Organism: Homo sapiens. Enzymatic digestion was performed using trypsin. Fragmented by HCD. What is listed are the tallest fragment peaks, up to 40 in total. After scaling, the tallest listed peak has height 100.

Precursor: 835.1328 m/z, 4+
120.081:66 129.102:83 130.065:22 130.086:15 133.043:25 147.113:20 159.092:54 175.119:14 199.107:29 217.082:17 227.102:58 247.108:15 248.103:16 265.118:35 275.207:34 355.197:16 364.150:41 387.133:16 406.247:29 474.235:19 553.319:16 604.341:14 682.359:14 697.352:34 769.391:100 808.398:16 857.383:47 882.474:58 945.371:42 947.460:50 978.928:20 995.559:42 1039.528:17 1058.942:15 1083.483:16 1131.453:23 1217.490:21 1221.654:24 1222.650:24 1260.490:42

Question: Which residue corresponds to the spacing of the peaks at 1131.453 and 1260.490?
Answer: The distance between the peaks is 129.037, which fits the residue mass of glutamate (E), 129.043.

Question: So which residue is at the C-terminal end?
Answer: K, that is, lysine.

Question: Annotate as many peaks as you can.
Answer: 769.391 = y6, 129.102 = y1-18, 120.081 = immonium F, 882.474 = y7, 227.102 = int EP, 159.092 = immonium W, 945.371 = b8, 1260.490 = b10, 995.559 = y8, 364.150 = int FSE, 275.207 = y2, 697.352 = int PEKNLD, 199.107 = int EP-28, 406.247 = y3, 133.043 = immonium C(cam), 1222.650 = y10 iso1, 1221.654 = y10, 1131.453 = b9, 147.113 = y1, 978.928 = b16^2+, 217.082 = int SE, 1039.528 = y17^2+, 387.133 = int C[+57.0215]PE, 553.319 = y4, 248.103 = b2, 355.197 = int PEK, 130.086 = y1-17, 1058.942 = b17^2+, 682.359 = y5

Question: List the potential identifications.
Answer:
- [+43.0058]-GFSEEHNTWEPEKNLDC[+57.0215]PELISEFMKK [near certain, 99%]

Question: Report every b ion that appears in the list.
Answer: b2, b8, b9, b10, b16 and b17.

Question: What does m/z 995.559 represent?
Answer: The m/z 995.559 peak is y8, meaning the last 8 residues (LISEFMKK), charge 1+.

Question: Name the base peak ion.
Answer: m/z 769.391 is y6: the last 6 residues (SEFMKK), charge 1+.

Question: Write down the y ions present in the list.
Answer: y1, y2, y3, y4, y5, y6, y7, y8, y10 and y17.